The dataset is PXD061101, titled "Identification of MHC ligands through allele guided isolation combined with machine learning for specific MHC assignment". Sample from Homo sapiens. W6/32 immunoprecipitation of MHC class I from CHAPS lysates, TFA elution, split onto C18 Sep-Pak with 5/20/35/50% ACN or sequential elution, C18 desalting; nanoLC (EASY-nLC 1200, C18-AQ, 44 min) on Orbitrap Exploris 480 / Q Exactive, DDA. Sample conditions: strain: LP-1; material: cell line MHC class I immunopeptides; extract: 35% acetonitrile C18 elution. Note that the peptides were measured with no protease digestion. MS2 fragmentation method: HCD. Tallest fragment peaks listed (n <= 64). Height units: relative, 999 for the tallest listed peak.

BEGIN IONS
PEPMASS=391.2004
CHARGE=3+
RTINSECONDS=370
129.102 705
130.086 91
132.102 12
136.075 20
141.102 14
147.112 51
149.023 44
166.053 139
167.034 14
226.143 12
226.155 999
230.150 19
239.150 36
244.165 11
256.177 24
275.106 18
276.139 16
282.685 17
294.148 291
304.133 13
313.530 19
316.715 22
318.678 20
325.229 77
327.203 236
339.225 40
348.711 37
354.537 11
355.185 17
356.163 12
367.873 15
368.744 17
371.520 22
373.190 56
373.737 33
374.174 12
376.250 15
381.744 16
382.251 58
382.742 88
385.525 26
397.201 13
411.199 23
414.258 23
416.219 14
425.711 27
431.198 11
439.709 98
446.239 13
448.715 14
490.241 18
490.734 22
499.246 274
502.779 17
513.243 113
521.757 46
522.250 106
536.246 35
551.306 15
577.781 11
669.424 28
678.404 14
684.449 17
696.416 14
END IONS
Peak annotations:
  129.102 y1-H2O+
  513.243 b8++
  439.709 b7++
  130.086 y1-NH3+
  147.112 y1+
  536.246 b4+
  385.525 parent-NH3+++
  411.199 b6++
  318.678 y5++
  136.075 immonium Y
  448.715 y7-H2O++
  431.198 b7-NH3++
Match: RTYDREGFK
Confidence: secure, 99%
Matched intensity: 28% | Neutral mass: 1170.579 Da | Residues whose order the peaks leave open: R1-D4, R5-E6